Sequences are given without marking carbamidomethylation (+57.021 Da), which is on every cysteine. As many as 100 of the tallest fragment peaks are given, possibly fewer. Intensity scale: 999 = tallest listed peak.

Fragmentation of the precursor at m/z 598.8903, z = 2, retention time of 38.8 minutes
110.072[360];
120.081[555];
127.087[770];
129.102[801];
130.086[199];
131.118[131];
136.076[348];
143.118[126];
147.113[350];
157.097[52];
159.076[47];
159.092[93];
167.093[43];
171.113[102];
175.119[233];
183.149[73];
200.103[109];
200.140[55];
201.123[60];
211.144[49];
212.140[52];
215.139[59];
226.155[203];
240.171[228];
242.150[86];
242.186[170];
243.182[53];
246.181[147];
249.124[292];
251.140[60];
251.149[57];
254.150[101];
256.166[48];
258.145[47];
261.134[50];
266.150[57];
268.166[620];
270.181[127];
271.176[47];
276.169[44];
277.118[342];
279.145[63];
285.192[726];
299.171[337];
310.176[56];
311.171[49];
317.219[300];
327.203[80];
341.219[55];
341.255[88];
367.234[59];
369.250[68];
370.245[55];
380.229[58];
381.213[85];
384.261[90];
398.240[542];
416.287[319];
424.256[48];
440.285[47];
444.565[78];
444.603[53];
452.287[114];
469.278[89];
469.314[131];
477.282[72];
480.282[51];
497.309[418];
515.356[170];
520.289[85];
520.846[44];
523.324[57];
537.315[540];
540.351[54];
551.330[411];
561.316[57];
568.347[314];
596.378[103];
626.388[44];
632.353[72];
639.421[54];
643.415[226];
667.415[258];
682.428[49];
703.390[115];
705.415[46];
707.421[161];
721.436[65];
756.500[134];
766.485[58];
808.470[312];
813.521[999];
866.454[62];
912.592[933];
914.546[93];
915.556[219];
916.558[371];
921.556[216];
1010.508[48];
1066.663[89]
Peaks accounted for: 147.113 = y_1, 246.181 = y_2, 317.219 = y_3, 416.287 = y_4, 515.356 = y_5, 643.415 = y_6, 756.500 = y_7, 813.521 = y_8, 912.592 = y_9, 520.846 = y_10^2, 157.097 = b_1, 285.192 = b_2, 384.261 = b_3, 682.428 = b_6, 130.086 = y_1-17, 626.388 = y_6-17, 268.166 = b_2-17, 367.234 = b_3-17, 424.256 = b_4-17, 129.102 = a_1, 270.181 = int(VGL), 299.171 = int(GLQ), 327.203 = int(QVV), 341.219 = int(LQV), 369.250 = int(VVAV), 398.240 = int(VGLQ), 440.285 = int(LQVV)
Top candidate: (carb)-LKVGLQVVAVK (prob. 99%)
Modifications: carbamylation on the N-terminus
Formula: C55H101N15O14
Calculated monoisotopic mass: 1195.7652 Da
Error: +0.7 ppm
Matched intensity: 42%
From protein: 60 kDa heat shock protein, mitochondrial (HSPD1, P10809)
Order not shown by the fragments: none

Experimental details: The sample was prepared from Homo sapiens. Sample conditions: clinical group: histologically normal; time: adult; material: adrenal gland; extract: SDS-PAGE gel protein fractionation; method: gel fractionation, LTQ Orbitrap Velos; fraction: 07. Proteins were proteolysed with trypsin. How were the ions fragmented? By HCD.